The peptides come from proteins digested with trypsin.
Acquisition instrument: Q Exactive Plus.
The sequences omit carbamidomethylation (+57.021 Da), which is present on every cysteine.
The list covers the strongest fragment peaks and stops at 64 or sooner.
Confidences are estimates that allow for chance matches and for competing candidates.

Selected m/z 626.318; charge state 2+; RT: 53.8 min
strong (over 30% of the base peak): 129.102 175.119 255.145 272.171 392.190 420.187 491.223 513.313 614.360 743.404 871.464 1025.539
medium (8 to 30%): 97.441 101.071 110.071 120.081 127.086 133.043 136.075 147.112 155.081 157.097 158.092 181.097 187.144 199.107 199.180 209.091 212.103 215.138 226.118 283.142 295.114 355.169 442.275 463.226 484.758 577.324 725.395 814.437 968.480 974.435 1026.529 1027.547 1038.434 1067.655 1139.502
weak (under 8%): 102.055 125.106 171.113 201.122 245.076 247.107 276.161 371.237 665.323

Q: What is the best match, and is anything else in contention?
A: EPGPGAETAAVPR
Certainty: high, 99%

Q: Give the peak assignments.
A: y7 at 743.404 | y2 at 272.171 | y6 at 614.360 | b5-18 at 420.187 | y9 at 871.464 | y11 at 1025.539 | y2-17 at 255.145 | y5 at 513.313 | y1 at 175.119 | b6-18 at 491.223 | int GPG at 212.103 | y8 at 814.437 | int PG at 155.081 | b2-18 at 209.091 | y4 at 442.275 | int PG-28 at 127.086 | int PGA at 226.118 | a2 at 199.107 | y1-17 at 158.092 | y7-18 at 725.395 | y10^2+ at 484.758 | a1 at 102.055 | y3 at 371.237 | int AV at 171.113